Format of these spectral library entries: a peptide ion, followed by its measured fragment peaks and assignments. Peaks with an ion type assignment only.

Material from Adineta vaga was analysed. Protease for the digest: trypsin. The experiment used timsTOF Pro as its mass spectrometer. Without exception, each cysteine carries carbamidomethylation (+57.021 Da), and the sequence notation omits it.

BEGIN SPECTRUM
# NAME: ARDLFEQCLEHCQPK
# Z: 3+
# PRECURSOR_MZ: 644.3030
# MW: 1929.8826
ProductMz  int        ion
244.162    15.5       y2
289.095    14.4       int(QC)
354.217    18.1       y3-H2O
456.264    34.2       b4
532.257    68.4       y4
603.322    84.1       b5
638.629    75.6       precursor-NH3³⁺
669.315    76.3       y5
732.372    100.0      b6
738.323    22.4       y11²⁺
780.343    14.7       b12²⁺
780.844    17.4       b12²⁺ isotope
798.350    29.4       y6
860.430    49.3       b7
911.441    57.4       y7
1020.462   23.2       b8
1071.469   33.8       y8
1133.527   16.8       b9
END SPECTRUM
Reliability: firm

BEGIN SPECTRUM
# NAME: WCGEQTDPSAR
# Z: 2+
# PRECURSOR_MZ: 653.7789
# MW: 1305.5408
ProductMz  int        ion
218.060    2.0        int(CG)
319.121    11.3       a2
333.188    3.2        y3
347.116    26.9       b2
404.139    6.8        b3
413.215    3.7        y4-NH3
430.241    95.5       y4
452.212    2.2        y8²⁺
475.161    4.7        int(CGEQ)
505.187    3.3        a4
533.181    13.6       b4
545.268    28.0       y5
551.730    1.9        y10-H2O²⁺
552.228    3.5        y10-NH3²⁺
560.740    15.2       y10²⁺
644.210    5.8        b5-NH3
644.773    3.1        precursor-H2O²⁺
645.265    43.8       precursor-NH3²⁺
646.317    39.7       y6
661.243    5.5        b5
745.263    4.3        b6-NH3
756.361    3.6        y7-H2O
757.351    9.0        y7-NH3
774.373    46.8       y7
859.300    4.1        b7-H2O
860.294    10.2       b7-NH3
877.312    14.0       b7
885.408    3.3        y8-H2O
903.413    15.0       y8
942.428    4.3        y9-H2O
943.417    5.5        y9-NH3
960.437    100.0      y9
1120.468   27.5       y10
END SPECTRUM
Reliability: firm